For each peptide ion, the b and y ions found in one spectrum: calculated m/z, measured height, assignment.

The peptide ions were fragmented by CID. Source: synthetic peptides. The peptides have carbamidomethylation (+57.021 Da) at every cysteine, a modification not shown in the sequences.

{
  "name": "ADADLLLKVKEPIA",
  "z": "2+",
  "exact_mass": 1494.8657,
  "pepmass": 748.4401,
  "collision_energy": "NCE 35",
  "mzs": [258.108,300.192,373.135,392.750,429.234,449.292,470.279,486.219,505.834,534.327,557.329,562.376,598.848,599.304,619.890,647.374,655.408,656.398,703.916,712.388,784.493,840.483,897.577,939.551,1010.661,1067.646,1123.745,1196.688,1238.772,1293.741],
  "intensities": [0.020,0.290,0.100,0.010,0.090,0.010,0.010,0.200,0.020,0.010,0.270,0.260,0.050,0.380,0.070,0.180,0.730,0.320,1.000,0.400,0.450,0.090,0.420,0.490,0.260,0.270,0.050,0.480,0.020,0.010],
  "assignment": ["b(3)","y(3)","b(4)","y(7)++","y(4)","y(8)++","b(9)++","b(5)","y(9)++","b(10)++","y(5)","y(10)++","b(11)++","b(6)","y(11)++","b(12)++","y(12)++","y(6)","b(13)++","b(7)","y(7)","b(8)","y(8)","b(9)","y(9)","b(10)","y(10)","b(11)","y(11)","b(12)"]
}

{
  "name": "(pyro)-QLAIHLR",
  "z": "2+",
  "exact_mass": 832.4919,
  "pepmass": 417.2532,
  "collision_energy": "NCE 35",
  "mzs": [175.119,269.677,288.203,296.160,305.195,361.737,409.245,425.262,538.346,546.303,609.383,659.388],
  "intensities": [0.120,0.160,0.370,0.050,0.140,0.010,0.050,1.000,0.100,0.190,0.050,0.070],
  "assignment": ["y(1)","y(4)++","y(2)","b(3)","y(5)++","y(6)++","b(4)","y(3)","y(4)","b(5)","y(5)","b(6)"]
}

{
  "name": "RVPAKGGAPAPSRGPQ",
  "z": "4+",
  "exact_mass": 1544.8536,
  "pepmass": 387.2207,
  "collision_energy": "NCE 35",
  "mzs": [256.177,278.836,301.151,302.515,321.172,369.224,415.911,417.751,424.267,434.918,453.269,467.269,544.284,623.362,641.337],
  "intensities": [0.030,0.320,0.010,0.140,0.440,0.550,0.060,0.010,0.020,0.020,1.000,0.060,0.030,0.220,0.110],
  "assignment": ["b(2)","b(9)+++","y(3)","b(10)+++","y(6)++","b(8)++","b(13)+++","b(9)++","b(4)","b(14)+++","b(10)++","b(15)+++","y(5)","b(13)++","y(6)"]
}

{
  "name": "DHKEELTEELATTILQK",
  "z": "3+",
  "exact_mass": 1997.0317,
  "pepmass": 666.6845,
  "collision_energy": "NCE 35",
  "mzs": [253.093,275.171,381.188,387.740,388.255,427.206,444.282,491.727,501.340,508.803,510.231,556.249,573.324,602.387,612.791,623.848,639.273,648.309,680.390,698.833,703.435,749.357,752.357,774.472,805.899,809.433,853.405,862.441,873.480,887.556,926.470,982.448,1016.599,1111.490,1145.641,1224.574],
  "intensities": [0.040,0.040,0.020,0.020,0.120,0.030,0.020,0.110,0.160,0.020,0.030,0.240,0.040,0.230,0.390,0.050,0.310,1.000,0.020,0.200,0.650,0.140,0.150,0.640,0.130,0.010,0.120,0.240,0.060,0.190,0.350,0.040,0.060,0.030,0.020,0.010],
  "assignment": ["b(2)","y(2)","b(3)","y(7)++","y(3)","b(7)++","y(8)++","b(8)++","y(4)","y(9)++","b(4)","b(9)++","y(10)++","y(5)","b(10)++","y(11)++","b(5)","b(11)++","y(12)++","b(12)++","y(6)","b(13)++","b(6)","y(7)","b(14)++","y(14)++","b(7)","b(15)++","y(15)++","y(8)","b(16)++","b(8)","y(9)","b(9)","y(10)","b(10)"]
}

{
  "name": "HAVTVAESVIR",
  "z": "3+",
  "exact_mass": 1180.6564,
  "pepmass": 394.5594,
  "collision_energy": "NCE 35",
  "mzs": [175.119,205.113,209.103,237.655,254.648,288.203,290.166,302.177,308.172,337.695,354.687,387.271,398.203,409.219,447.738,474.303,504.280,508.288,522.806,579.325,603.346,674.383,708.367,795.400],
  "intensities": [0.180,0.020,0.040,0.110,0.060,0.710,0.750,0.230,0.030,0.510,0.440,0.200,0.020,0.140,0.430,0.650,0.180,1.000,0.010,0.410,0.390,0.090,0.110,0.030],
  "assignment": ["y(1)","b(4)++","b(2)","y(4)++","b(5)++","y(2)","b(6)++","y(5)++","b(3)","y(6)++","b(7)++","y(3)","b(8)++","b(4)","b(9)++","y(4)","b(10)++","b(5)","y(10)++","b(6)","y(5)","y(6)","b(7)","b(8)"]
}

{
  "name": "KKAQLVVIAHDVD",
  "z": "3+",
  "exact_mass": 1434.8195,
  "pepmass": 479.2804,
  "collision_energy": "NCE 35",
  "mzs": [233.113,257.197,278.622,285.192,328.234,334.726,335.164,348.140,384.698,434.232,440.803,456.293,485.199,544.851,556.236,569.377,590.322,602.364,651.898,654.370,668.445,669.320,767.514,768.389,867.457],
  "intensities": [0.025,0.025,0.025,0.037,0.025,0.519,0.383,0.012,0.629,0.037,0.235,0.074,0.037,0.074,0.358,0.099,0.025,0.333,1.000,0.062,0.321,0.679,0.086,0.815,0.037],
  "assignment": ["y(2)","b(2)","y(5)++","b(5)++","b(3)","b(6)++","y(6)++","y(3)","y(7)++","y(8)++","b(8)++","b(4)","y(4)","b(10)++","y(5)","b(5)","y(11)++","b(11)++","b(12)++","y(12)++","b(6)","y(6)","b(7)","y(7)","y(8)"]
}

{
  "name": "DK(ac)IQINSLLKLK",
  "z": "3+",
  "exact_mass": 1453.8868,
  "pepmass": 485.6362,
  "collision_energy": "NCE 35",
  "mzs": [260.197,286.140,351.250,388.292,399.224,408.271,421.224,464.813,501.376,527.282,528.842,585.384,614.460,640.366,670.437,701.492,815.535,841.441,928.619],
  "intensities": [0.010,0.180,0.020,0.020,0.090,0.050,0.020,0.080,0.070,0.040,0.290,1.000,0.030,0.030,0.010,0.050,0.030,0.010,0.020],
  "assignment": ["y(2)","b(2)","y(6)++","y(3)","b(3)","y(7)++","b(7)++","y(8)++","y(4)","b(4)","y(9)++","y(10)++","y(5)","b(5)","y(11)++","y(6)","y(7)","b(7)","y(8)"]
}